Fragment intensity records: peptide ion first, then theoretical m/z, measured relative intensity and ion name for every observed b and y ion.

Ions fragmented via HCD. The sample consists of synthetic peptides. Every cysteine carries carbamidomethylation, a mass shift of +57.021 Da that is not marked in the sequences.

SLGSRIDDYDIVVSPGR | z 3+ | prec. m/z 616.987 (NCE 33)
175.119 <30> "y1"; 201.123 <25> "b2"; 258.145 <9> "b3"; 329.193 <17> "y3"; 416.225 <44> "y4"; 501.278 <5> "b5"
504.243 <5> "b9(2+)"; 515.294 <100> "y5"; 561.757 <8> "b10(2+)"; 614.362 <59> "y6"; 727.446 <12> "y7"; 729.389 <14> "b7"
796.407 <4> "y14(2+)"; 809.410 <6> "b15(2+)"; 824.918 <17> "y15(2+)"; 844.416 <19> "b8"; 1005.536 <6> "y9"; 1007.479 <4> "b9"
1122.506 <93> "b10"; 1235.590 <17> "y11"; 1334.659 <6> "b12"

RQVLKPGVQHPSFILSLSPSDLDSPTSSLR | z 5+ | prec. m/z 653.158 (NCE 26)
175.119 <5> "y1"; 249.163 <3> "b4(2+)"; 288.203 <4> "y2"; 330.687 <49> "y6(2+)"; 374.203 <15> "y7(2+)"; 375.235 <5> "y3"
443.258 <8> "b12(3+)"; 462.267 <14> "y4"; 492.281 <16> "b13(3+)"; 497.319 <3> "b4"; 529.975 <36> "b14(3+)"; 563.315 <22> "y5"
567.670 <24> "b15(3+)"; 572.341 <24> "b10(2+)"; 596.681 <39> "b16(3+)"; 634.375 <8> "b17(3+)"; 637.815 <31> "y12(2+)"; 660.367 <100> "y6"
663.386 <49> "b18(3+)"; 664.383 <20> "b12(2+)"; 681.331 <8> "y13(2+)"; 695.737 <3> "b19(3+)"; 724.748 <3> "b20(3+)"; 737.917 <23> "b13(2+)"
747.400 <54> "y7"; 763.090 <12> "b21(3+)"; 794.460 <36> "b14(2+)"; 800.785 <4> "b22(3+)"; 851.002 <28> "b15(2+)"; 862.427 <59> "y8"
894.518 <22> "b16(2+)"; 951.060 <14> "b17(2+)"; 975.511 <8> "y9"; 994.576 <28> "b18(2+)"; 1090.537 <5> "y10"; 1177.570 <3> "y11"
1274.622 <3> "y12"

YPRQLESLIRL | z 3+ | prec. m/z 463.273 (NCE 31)
132.102 <4> "y1"; 257.689 <2> "y4(2+)"; 273.145 <3> "b4(2+)"; 288.203 <10> "y2"; 401.287 <26> "y3"; 417.224 <5> "b3"
514.371 <16> "y4"; 545.283 <16> "b4"; 564.348 <10> "y9(2+)"; 601.403 <56> "y5"; 612.875 <100> "y10(2+)"; 658.367 <11> "b5"
730.446 <17> "y6"; 787.410 <6> "b6"; 971.588 <4> "y8"

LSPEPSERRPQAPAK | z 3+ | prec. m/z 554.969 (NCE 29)
147.113 <4> "y1"; 201.123 <14> "b2"; 218.150 <1> "y2"; 315.203 <1> "y3"; 427.219 <1> "b4"; 462.280 <3> "y8(2+)"
526.778 <1> "b9(2+)"; 575.304 <1> "b10(2+)"; 618.844 <19> "y11(2+)"; 674.852 <2> "b12(2+)"; 683.365 <4> "y12(2+)"; 723.378 <6> "b13(2+)"
731.892 <100> "y13(2+)"; 740.346 <1> "b7"; 758.897 <7> "b14(2+)"; 775.408 <25> "y14(2+)"; 923.553 <1> "y8"

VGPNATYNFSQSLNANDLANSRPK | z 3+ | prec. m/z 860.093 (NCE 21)
368.193 <10> "b4"; 393.235 <11> "y7(2+)"; 439.230 <24> "b5"; 540.278 <9> "b6"; 600.310 <7> "y11(2+)"; 807.913 <12> "y15(2+)"
881.448 <13> "y16(2+)"; 938.469 <32> "y17(2+)"; 1020.001 <59> "y18(2+)"; 1070.525 <100> "y19(2+)"; 1106.043 <36> "y20(2+)"; 1163.065 <18> "y21(2+)"
1211.591 <9> "y22(2+)"; 1240.102 <8> "y23(2+)"

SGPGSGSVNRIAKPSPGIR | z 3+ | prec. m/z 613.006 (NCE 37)
145.061 <3> "b2"; 175.119 <9> "y1"; 221.642 <1> "y4(2+)"; 242.114 <4> "b3"; 299.135 <3> "b4"; 313.685 <4> "y6(2+)"
377.732 <1> "y7(2+)"; 386.167 <1> "b5"; 442.277 <9> "y4"; 529.309 <4> "y5"; 547.843 <1> "y10(2+)"; 604.865 <5> "y11(2+)"
626.362 <36> "y6"; 654.399 <6> "y12(2+)"; 697.915 <11> "y13(2+)"; 726.426 <41> "y14(2+)"; 754.457 <5> "y7"; 769.942 <44> "y15(2+)"
798.452 <100> "y16(2+)"; 825.494 <6> "y8"; 846.979 <16> "y17(2+)"; 875.490 <3> "y18(2+)"; 938.578 <3> "y9"; 1083.554 <2> "b12"
1211.649 <1> "b13"

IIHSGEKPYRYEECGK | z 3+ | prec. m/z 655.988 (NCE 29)
147.113 <25> "y1"; 227.175 <15> "b2"; 364.165 <14> "y3"; 364.234 <19> "b3"; 665.316 <13> "y10(2+)"; 758.348 <26> "y12(2+)"
801.865 <100> "y13(2+)"; 870.394 <70> "y14(2+)"; 1329.626 <11> "y10"

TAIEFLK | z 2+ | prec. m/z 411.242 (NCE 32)
147.113 <49> "y1"; 173.092 <77> "b2"; 260.197 <55> "y2"; 286.176 <4> "b3"; 325.200 <4> "y5(2+)"; 360.718 <1> "y6(2+)"
407.265 <68> "y3"; 415.219 <3> "b4"; 536.308 <63> "y4"; 649.392 <100> "y5"; 720.429 <40> "y6"

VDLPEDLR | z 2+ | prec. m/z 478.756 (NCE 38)
175.119 <33> "y1"; 215.103 <36> "b2"; 288.203 <100> "y2"; 315.166 <29> "y5(2+)"; 403.230 <12> "y3"; 532.273 <15> "y4"
629.325 <84> "y5"; 742.409 <22> "y6"; 857.436 <14> "y7"

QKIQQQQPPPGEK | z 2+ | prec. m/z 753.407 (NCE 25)
370.245 <11> "b3"; 430.230 <11> "y4"; 527.282 <17> "y5"; 624.335 <100> "y6"; 625.330 <22> "y11(2+)"; 680.354 <7> "b12(2+)"
689.378 <9> "y12(2+)"; 754.421 <10> "b6"; 882.479 <38> "b7"; 1008.511 <8> "y9"; 1136.569 <20> "y10"; 1249.654 <36> "y11"

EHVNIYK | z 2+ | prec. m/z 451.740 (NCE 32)
147.113 <100> "y1"; 267.109 <39> "b2"; 310.176 <43> "y2"; 366.177 <16> "b3"; 387.219 <24> "y6(2+)"; 423.260 <13> "y3"
480.220 <12> "b4"; 537.303 <12> "y4"; 593.304 <12> "b5"; 636.372 <18> "y5"; 773.430 <4> "y6"

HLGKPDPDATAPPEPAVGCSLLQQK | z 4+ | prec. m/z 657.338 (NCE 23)
147.113 <11> "y1"; 251.150 <7> "b2"; 400.872 <8> "b12(3+)"; 403.230 <8> "y3"; 467.245 <8> "y8(2+)"; 476.237 <7> "b14(3+)"
508.588 <12> "b15(3+)"; 516.314 <12> "y4"; 516.779 <10> "y9(2+)"; 532.267 <13> "b16(3+)"; 552.278 <32> "b11(2+)"; 565.290 <13> "b17(3+)"
584.297 <8> "b18(3+)"; 600.824 <75> "y11(2+)"; 648.346 <41> "b6"; 713.852 <100> "b14(2+)"; 716.430 <9> "y6"; 762.378 <9> "b15(2+)"
797.897 <40> "b16(2+)"; 797.917 <40> "y15(2+)"; 847.431 <11> "b17(2+)"; 875.942 <8> "b18(2+)"; 876.461 <18> "y7"; 933.482 <45> "y8"
1032.551 <13> "y9"; 1056.015 <5> "b21(2+)"; 1103.548 <18> "b11"; 1200.641 <7> "y11"